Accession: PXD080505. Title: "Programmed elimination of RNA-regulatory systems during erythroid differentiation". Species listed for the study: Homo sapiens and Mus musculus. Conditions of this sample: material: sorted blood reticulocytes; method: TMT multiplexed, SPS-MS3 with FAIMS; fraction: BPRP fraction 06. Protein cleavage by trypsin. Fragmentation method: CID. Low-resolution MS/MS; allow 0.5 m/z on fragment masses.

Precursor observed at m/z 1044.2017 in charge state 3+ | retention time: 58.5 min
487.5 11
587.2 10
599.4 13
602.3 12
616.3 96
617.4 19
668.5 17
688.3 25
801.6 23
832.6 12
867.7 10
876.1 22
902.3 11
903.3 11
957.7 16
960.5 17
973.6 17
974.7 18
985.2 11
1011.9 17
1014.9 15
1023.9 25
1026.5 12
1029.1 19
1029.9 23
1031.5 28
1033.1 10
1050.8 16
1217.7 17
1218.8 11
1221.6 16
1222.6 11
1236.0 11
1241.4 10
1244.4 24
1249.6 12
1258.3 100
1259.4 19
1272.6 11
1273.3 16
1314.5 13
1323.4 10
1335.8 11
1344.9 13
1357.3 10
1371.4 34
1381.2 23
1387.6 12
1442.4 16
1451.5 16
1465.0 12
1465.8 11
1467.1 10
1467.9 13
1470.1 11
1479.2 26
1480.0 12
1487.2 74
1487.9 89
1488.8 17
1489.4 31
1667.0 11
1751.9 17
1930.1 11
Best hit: [+229.1629]-QQTTLTEWYSAQENTFK[+229.1629]PESQR (0.99)
PTMs: a TMT 6/10/11-plex tag on the N-terminus and a TMT 6/10/11-plex tag on K17; Chemical formula: C132[13C]8H214N34[15N]2O45; Mass error: +1.9 ppm; Explained intensity: 48%; Cleavages seen: 16 of 21; Protein match: 3'-5' RNA helicase YTHDC2 (Ythdc2, B2RR83); Taxon: Mus musculus; Order taken from the database: T6-E7, A11-Q12, T15-F16, P18-E19, S20-Q21
Assignments:
m/z 487.5: y6^2
m/z 587.2: b3
m/z 616.3: y5
m/z 617.4: y5 M+1
m/z 668.5: y9^2
m/z 688.3: b4
m/z 801.6: b5
m/z 832.6: y12^2
m/z 876.1: y13^2
m/z 957.7: y14^2
m/z 973.6: y6
m/z 1031.5: b7
m/z 1050.8: y15^2
m/z 1217.7: b8
m/z 1218.8: b8 M+1
m/z 1221.6: y8
m/z 1222.6: y8 M+1
m/z 1258.3: b17^2
m/z 1272.6: y19^2
m/z 1323.4: y20^2
m/z 1335.8: y9
m/z 1371.4: b19^2
m/z 1387.6: y21^2
m/z 1465.0: y10
m/z 1465.8: y10 M+1
m/z 1467.9: b10
m/z 1479.2: b21^2
m/z 1667.0: b12